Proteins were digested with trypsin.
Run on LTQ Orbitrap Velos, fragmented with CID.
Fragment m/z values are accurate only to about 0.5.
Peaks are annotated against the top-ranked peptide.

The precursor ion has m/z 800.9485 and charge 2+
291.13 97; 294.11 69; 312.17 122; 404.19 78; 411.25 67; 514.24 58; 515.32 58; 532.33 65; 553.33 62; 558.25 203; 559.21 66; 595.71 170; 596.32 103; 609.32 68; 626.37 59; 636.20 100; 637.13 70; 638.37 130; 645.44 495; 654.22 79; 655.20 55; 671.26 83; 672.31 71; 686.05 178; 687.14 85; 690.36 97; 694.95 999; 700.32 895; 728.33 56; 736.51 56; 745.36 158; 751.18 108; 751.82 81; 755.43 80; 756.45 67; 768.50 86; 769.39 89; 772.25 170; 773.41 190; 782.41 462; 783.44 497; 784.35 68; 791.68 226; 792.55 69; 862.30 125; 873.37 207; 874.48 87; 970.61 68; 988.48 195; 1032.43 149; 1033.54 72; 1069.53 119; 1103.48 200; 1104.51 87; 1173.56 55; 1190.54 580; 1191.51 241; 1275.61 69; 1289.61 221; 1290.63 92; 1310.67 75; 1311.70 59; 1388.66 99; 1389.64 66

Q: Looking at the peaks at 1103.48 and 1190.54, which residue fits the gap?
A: Gap of 87.06 observed, consistent with residue mass 87.03 for serine (S).

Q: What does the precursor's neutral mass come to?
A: Subtract 1.00728 from the m/z and multiply the result by 2: 1599.882 Da.

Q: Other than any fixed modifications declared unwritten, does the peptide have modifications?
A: Nope.

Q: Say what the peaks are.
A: y3+ at 291.13; b3-H2O+ at 294.11; b3+ at 312.17; y4+ at 404.19; b4+ at 411.25; y5-H2O+ at 514.24; y5+ at 532.33; y11++ at 595.71; y12++ at 645.44; y13-H2O++ at 686.05; y13++ at 694.95; a7+ at 700.32; y7+ at 745.36; y14++ at 751.82; y8+ at 873.37; y8+ isotope at 874.48; y9+ at 988.48; b10+ at 1069.53; y10+ at 1103.48; y10+ isotope at 1104.51; y11-NH3+ at 1173.56; y11+ at 1190.54; y11+ isotope at 1191.51; y12+ at 1289.61; y12+ isotope at 1290.63; b12+ at 1310.67; b12+ isotope at 1311.70; y13+ at 1388.66; y13+ isotope at 1389.64

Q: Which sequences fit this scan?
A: VLVVSDDKNVQLSGK
How sure: firm, 99%
Competing matches: none

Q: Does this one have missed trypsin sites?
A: The sequence shows 1: after K8.

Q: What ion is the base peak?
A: At m/z 694.95 the ion is y13++, which denotes the last 13 residues (VVSDDKNVQLSGK), charge 2+.

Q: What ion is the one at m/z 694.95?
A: That's y13++ at m/z 694.95, in other words the last 13 residues (VVSDDKNVQLSGK), charge 2+.

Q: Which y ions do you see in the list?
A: y3, y4, y5, y7, y8, y9, y10, y11, y12, y13 and y14.